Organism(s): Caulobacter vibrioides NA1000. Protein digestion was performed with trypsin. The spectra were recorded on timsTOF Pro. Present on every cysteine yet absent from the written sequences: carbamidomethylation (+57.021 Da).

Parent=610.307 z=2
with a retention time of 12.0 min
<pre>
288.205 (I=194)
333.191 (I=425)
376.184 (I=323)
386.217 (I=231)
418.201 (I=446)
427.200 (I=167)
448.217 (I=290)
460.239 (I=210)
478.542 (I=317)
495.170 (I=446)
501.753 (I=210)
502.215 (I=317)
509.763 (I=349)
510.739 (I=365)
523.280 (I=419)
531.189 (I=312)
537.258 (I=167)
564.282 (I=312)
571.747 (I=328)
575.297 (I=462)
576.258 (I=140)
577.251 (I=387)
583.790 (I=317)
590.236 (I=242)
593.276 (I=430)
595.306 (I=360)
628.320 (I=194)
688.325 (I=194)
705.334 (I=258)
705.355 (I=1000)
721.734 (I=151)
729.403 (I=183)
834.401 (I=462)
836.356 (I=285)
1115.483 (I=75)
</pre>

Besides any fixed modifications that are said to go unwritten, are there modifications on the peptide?
None.

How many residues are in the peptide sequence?
Number of residues: 10.

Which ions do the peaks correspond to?
| m/z | ion |
|---|---|
| 333.191 | y3+ +TGR |
| 448.217 | y4+ +D |
| 577.251 | y5+ +E |
| 705.355 | y6+ +K |
| 834.401 | y7+ +E |
| 510.739 | y8++ +W |
| 386.217 | b3+ +AKW |
| 688.325 | y6-NH3+ |
| 502.215 | int. EKED |

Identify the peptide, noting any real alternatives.
AKWEKEDTGR 99%

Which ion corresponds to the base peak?
The annotation at m/z 705.355 is y6+, which stands for the last 6 residues (KEDTGR), charge 1+.

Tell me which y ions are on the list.
y3, y4, y5, y6, y7 and y8.